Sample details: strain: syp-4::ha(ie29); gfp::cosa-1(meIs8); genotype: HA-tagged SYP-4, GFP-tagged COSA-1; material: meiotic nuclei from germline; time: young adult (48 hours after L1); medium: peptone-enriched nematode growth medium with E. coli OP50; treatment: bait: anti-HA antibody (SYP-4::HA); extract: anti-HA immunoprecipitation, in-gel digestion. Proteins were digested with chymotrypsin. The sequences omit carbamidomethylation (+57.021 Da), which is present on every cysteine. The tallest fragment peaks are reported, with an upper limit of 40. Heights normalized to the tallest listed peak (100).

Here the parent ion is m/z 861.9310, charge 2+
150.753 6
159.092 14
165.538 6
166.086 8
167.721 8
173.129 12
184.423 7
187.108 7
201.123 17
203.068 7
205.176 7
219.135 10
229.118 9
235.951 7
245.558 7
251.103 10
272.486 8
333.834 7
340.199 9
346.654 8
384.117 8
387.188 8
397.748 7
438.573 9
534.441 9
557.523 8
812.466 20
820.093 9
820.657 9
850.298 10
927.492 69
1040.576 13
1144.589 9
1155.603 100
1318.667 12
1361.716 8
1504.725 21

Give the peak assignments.
y2 at 219.135 | b2 at 201.123 | b7 at 812.466 | b8 at 927.492 | b9 at 1040.576 | b10 at 1155.603 | b11 at 1318.667 | b13 at 1504.725 | y4-H2O at 387.188 | b3-NH3 at 340.199 | a2 at 173.129 | internal DS at 203.068 | internal LD at 229.118

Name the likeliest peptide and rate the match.
* SIRINLDDIDYADSL, 99%